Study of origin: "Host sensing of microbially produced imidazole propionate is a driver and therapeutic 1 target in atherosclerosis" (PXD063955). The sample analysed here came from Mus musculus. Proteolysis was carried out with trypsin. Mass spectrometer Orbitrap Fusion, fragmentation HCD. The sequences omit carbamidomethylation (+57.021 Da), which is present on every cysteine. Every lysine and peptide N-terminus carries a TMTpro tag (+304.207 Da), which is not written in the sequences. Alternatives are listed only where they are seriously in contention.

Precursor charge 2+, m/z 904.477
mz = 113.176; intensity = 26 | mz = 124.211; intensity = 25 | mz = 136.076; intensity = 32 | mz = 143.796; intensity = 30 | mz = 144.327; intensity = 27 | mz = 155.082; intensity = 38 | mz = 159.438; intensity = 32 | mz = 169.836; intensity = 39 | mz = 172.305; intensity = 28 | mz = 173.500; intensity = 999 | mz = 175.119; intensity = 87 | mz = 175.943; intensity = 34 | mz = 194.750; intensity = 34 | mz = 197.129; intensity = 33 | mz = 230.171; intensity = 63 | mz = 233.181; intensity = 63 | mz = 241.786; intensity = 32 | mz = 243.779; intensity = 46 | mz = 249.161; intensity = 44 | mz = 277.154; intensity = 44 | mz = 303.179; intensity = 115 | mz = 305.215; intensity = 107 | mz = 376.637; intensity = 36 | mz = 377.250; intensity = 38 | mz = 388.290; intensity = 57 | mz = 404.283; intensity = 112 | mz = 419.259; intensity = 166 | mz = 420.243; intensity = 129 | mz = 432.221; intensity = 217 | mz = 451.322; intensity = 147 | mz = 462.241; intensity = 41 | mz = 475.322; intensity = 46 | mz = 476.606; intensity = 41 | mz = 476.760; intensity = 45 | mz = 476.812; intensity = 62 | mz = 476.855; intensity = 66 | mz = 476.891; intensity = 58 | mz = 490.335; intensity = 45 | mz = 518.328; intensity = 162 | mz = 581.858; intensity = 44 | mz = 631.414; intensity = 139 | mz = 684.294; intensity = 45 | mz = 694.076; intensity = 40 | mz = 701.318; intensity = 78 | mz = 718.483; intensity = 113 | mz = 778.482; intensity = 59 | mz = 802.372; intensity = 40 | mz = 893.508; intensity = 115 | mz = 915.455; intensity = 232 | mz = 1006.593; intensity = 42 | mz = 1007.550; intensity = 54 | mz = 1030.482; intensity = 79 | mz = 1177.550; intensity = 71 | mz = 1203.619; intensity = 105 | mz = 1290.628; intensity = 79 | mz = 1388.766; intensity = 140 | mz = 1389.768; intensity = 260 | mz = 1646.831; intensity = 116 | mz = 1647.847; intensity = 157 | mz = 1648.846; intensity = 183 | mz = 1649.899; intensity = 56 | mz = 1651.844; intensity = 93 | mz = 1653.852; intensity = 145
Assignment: NVIFDITPGDEAGR
P(correct): 99%
Elemental formula: C73[13C]7H127N19[15N]2O26 | Calculated monoisotopic mass: 1806.9437 Da | Bond coverage: 10 of 13 | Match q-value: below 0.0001 | Taxon: Mus musculus
Ions assigned: 915.455 is y9, 432.221 is y4, 419.259 is b1, 518.328 is b2, 631.414 is b3, 893.508 is b5, 303.179 is y3, 305.215 is intact tag, 175.119 is y1, 1290.628 is y12, 1030.482 is y10, 701.318 is y7, 1177.550 is y11, 778.482 is b4, 684.294 is y7-NH3, 490.335 is a2, 1006.593 is b6, 802.372 is y8